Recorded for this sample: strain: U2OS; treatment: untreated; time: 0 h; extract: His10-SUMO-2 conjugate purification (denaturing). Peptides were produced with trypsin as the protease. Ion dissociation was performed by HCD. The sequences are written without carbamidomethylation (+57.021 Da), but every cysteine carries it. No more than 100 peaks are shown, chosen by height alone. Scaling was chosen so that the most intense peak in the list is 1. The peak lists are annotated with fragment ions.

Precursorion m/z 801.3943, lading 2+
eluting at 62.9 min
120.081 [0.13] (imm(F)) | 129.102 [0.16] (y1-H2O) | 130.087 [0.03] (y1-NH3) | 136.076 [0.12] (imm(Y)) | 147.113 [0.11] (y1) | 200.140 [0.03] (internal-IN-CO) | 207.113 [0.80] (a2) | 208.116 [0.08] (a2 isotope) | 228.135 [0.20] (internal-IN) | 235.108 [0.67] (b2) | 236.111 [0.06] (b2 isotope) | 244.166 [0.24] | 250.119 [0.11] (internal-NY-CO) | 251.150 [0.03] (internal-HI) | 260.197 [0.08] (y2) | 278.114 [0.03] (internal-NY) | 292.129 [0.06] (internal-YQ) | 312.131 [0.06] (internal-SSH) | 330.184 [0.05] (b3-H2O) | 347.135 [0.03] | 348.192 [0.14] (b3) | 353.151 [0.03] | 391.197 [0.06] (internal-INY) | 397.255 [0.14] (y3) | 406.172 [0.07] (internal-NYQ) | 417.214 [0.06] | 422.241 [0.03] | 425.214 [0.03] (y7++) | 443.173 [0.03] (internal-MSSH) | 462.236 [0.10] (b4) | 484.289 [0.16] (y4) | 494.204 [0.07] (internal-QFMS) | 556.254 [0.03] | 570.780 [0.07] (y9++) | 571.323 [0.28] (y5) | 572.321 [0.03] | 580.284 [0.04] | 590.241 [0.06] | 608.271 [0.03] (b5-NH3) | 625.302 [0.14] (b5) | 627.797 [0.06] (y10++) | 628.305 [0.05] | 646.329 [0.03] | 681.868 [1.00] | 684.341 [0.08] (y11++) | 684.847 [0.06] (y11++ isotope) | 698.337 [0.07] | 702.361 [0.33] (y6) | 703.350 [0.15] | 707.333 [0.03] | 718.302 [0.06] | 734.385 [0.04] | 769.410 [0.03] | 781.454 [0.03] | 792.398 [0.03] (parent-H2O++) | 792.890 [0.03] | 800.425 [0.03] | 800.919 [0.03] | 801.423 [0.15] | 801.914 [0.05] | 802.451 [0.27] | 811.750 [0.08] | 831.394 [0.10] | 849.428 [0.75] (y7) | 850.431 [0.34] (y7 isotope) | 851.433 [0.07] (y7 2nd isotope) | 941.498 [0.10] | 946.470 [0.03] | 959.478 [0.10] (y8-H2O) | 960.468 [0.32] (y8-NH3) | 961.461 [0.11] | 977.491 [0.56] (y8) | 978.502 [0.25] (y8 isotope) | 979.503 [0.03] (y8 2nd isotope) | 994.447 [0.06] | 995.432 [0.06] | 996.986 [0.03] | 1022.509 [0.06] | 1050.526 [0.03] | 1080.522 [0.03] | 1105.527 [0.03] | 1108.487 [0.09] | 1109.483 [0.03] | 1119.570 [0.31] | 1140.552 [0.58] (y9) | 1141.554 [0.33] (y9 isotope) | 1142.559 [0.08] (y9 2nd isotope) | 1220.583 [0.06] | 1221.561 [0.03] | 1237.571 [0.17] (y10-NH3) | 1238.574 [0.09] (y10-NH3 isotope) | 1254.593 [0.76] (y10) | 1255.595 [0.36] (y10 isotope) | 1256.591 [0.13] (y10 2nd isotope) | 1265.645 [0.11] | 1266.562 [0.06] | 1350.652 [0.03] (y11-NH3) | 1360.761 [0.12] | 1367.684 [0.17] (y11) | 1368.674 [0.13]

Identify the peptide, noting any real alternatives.
SFINYQFMSSHIK (very strong, 99%)

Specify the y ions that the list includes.
y1, y2, y3, y4, y5, y6, y7, y8, y9, y10 and y11.